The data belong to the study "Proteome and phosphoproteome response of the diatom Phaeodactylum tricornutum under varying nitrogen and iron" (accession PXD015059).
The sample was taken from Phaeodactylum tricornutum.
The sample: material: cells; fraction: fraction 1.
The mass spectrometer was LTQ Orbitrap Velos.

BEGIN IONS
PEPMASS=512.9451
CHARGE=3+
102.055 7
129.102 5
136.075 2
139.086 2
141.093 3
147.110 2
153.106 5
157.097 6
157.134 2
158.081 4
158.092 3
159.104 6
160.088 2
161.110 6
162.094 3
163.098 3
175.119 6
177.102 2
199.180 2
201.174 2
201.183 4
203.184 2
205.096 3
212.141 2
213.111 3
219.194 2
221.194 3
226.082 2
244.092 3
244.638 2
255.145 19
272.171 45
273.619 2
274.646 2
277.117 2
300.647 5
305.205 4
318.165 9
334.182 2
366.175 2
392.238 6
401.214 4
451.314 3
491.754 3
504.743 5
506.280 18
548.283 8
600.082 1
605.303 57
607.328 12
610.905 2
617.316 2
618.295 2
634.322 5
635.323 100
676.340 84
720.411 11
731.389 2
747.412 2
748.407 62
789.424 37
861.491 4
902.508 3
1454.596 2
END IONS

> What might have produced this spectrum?
[iTRAQ8plex]-SNELIAGFEPR (99%)

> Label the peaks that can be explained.
635.32,b3
676.34,y6
748.41,b4
605.30,y5
272.17,y2
789.42,y7
255.15,y2-NH3
607.33,a3
720.41,a4
548.28,y4
102.06,E immonium
175.12,y1
401.21,y3
861.49,b5
902.51,y8
244.09,internal NE
205.10,internal GF
158.09,y1-NH3
226.08,internal NE-H2O
617.32,b3-H2O
277.12,internal FE
731.39,b4-NH3
274.65,y4 2+
177.10,internal GF-CO